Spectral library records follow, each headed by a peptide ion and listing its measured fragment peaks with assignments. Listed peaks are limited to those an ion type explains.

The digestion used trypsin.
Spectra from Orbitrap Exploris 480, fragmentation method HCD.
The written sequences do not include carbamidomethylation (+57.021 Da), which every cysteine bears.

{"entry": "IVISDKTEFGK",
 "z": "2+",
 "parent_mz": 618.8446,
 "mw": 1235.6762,
 "peaks": [[120.081, 14, "imm(F)"], [129.102, 34, "y1-H2O"], [130.086, 11, "y1-NH3"], [147.113, 25, "y1"], [185.165, 100, "a2"], [204.133, 12, "y2"], [213.159, 77, "b2"], [512.768, 36, "y9^2"], [562.304, 16, "y10^2"], [581.291, 11, "y5"], [824.416, 15, "y7"], [911.445, 67, "y8"], [1024.530, 98, "y9"]]}
Chance of being right: 0.99

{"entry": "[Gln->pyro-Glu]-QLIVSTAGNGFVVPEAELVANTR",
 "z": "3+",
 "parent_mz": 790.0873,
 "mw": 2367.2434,
 "peaks": [[101.071, 7, "imm(Q)"], [120.081, 29, "imm(F)"], [175.119, 8, "y1"], [187.107, 5, "int VS"], [227.102, 19, "int PE"], [298.140, 8, "int PEA"], [338.206, 34, "b3"], [427.181, 7, "int PEAE"], [437.276, 30, "b4"], [461.246, 19, "y4"], [524.300, 6, "b5"], [550.286, 23, "y10^2"], [560.315, 16, "y5"], [673.404, 11, "y6"], [678.390, 9, "b7-H2O"], [802.440, 12, "y7"], [850.446, 7, "b9-NH3"], [873.474, 17, "y8"], [1002.531, 9, "y9"], [1099.569, 100, "y10"], [1198.638, 15, "y11"], [1297.737, 9, "y12"]]}
Chance of being right: 0.99

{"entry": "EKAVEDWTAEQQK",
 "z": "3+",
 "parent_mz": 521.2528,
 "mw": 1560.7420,
 "peaks": [[101.071, 17, "imm(Q)"], [102.055, 24, "a1"], [129.102, 88, "y1-H2O"], [130.085, 31, "y1-NH3"], [143.118, 25, "int AV-CO"], [145.097, 23, "int TA-CO"], [147.113, 56, "y1"], [159.092, 91, "imm(W)"], [171.113, 35, "int AV"], [173.092, 28, "int TA"], [240.134, 43, "b2-H2O"], [258.144, 24, "b2"], [275.171, 16, "y2"], [532.270, 40, "y4"], [603.310, 100, "y5"], [654.308, 18, "b6-H2O"], [672.322, 31, "b6"], [704.360, 77, "y6"], [858.413, 30, "b7"]]}
Chance of being right: 0.99

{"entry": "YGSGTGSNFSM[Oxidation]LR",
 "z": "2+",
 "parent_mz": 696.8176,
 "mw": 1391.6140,
 "peaks": [[136.076, 62, "imm(Y)"], [175.119, 100, "y1"], [221.093, 25, "b2"], [506.220, 29, "y9-NH3^2"], [522.265, 31, "y4"], [577.760, 16, "y11-H2O^2"], [669.331, 17, "y5"], [783.378, 22, "y6"], [870.412, 23, "y7"], [927.433, 51, "y8"], [1028.474, 20, "y9"], [1085.494, 19, "y10"]]}
Chance of being right: 0.99

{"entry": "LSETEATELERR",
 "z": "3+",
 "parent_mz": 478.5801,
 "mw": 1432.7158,
 "peaks": [[102.055, 10, "imm(E)"], [173.128, 24, "a2"], [175.119, 17, "y1"], [183.112, 7, "b2-H2O"], [201.123, 15, "b2"], [331.220, 9, "y2"], [437.741, 10, "y7^2"], [502.261, 8, "y8^2"], [552.784, 28, "y9^2"], [608.301, 8, "y10-H2O^2"], [617.306, 49, "y10^2"], [651.815, 10, "y11-H2O^2"], [660.822, 100, "y11^2"], [786.403, 5, "y6-NH3"]]}
Chance of being right: 0.99

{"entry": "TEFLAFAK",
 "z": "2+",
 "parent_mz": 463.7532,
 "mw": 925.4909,
 "peaks": [[102.055, 14, "imm(E)"], [120.081, 77, "imm(F)"], [129.102, 36, "y1-H2O"], [147.113, 22, "y1"], [201.123, 11, "y2-NH3"], [203.102, 100, "a2"], [218.150, 17, "y2"], [231.097, 62, "b2"], [233.164, 15, "int FL-CO"], [261.158, 14, "int FL"], [332.197, 19, "int FLA"], [365.219, 20, "y3"], [436.255, 29, "y4"], [549.338, 27, "y5"], [696.408, 87, "y6"], [825.448, 13, "y7"]]}
Chance of being right: 0.99